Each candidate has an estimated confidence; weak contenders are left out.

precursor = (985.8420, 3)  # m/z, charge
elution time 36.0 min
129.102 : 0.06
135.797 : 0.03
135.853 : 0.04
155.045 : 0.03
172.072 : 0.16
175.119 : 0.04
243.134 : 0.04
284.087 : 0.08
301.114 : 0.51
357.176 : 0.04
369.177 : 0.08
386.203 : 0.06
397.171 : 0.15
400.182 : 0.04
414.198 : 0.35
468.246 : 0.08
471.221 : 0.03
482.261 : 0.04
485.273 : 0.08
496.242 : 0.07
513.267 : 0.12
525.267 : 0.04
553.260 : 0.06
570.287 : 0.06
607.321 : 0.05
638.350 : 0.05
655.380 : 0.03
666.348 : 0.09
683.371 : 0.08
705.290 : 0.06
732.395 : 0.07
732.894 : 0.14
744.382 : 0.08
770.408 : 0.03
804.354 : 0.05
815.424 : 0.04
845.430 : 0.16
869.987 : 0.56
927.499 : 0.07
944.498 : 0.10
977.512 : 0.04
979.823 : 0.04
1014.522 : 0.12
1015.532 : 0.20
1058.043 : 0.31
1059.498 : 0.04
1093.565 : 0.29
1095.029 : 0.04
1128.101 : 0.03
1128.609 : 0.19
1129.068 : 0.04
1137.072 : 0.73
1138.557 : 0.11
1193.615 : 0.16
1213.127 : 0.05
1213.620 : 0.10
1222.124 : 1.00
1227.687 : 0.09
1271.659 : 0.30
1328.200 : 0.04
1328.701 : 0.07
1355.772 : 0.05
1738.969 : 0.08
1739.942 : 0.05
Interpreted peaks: y1+ +R 175.119 | y5+ 607.321 | y6+ +H 744.382 | y7+ +T 845.430 | y8+ +V 944.498 | y9+ +A 1015.532 | y10+ +L 1128.609 | y11+ +V 1227.687 | y12+ +K 1355.772 | y16+ 1738.969 | y16++ 869.987 | y17++ +D 927.499 | y18++ +C[+71.0371] 1014.522 | y19++ +S 1058.043 | y20++ +A 1093.565 | y21++ +S 1137.072 | y22++ +L 1193.615 | y23++ +G 1222.124 | y24++ +V 1271.659 | y25++ +L 1328.200 | b2+ +GN 172.072 | b3+ +E 301.114 | b4+ +L 414.198 | b5+ +V 513.267 | b6+ +G 570.287 | b7+ +L 683.371 | b8+ +S 770.408 | y23-H2O++ 1213.127 | y23-NH3++ 1213.620 | b2-NH3+ 155.045 | b3-NH3+ 284.087 | b4-NH3+ 397.171 | b5-NH3+ 496.242 | b6-NH3+ 553.260 | b7-NH3+ 666.348 | a4+ 386.203 | a5+ 485.273 | a7+ 655.380 | int. EL 243.134 | int. NEL 357.176 | y25++ iso1 1328.701
Leading candidate: GNELVGLSASC[+71.0371]DPSAQKVLAVTHTMISR
Probability correct: 90%
Mods: propionamide on C11; Calculated mass: 2954.4954 Da; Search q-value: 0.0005; Protein: Trypsin-like protein serine protease typically periplasmic contain C-terminal PDZ domain-like protein (Amuc_0670, B2UPX2); Observed mass: 2954.504 Da; Residues whose order the peaks leave open: G1-N2, P13-Q16, T24-S27

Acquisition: The biological material was derived from Akkermansia muciniphila ATCC BAA-835. Sample conditions: strain: MucT (ATCC BAA-835); material: cells; medium: basal medium; treatment: vehicle control; time: 21 h. Digestion enzyme: trypsin. Precursors were fragmented using HCD; instrument: Orbitrap Exploris 480.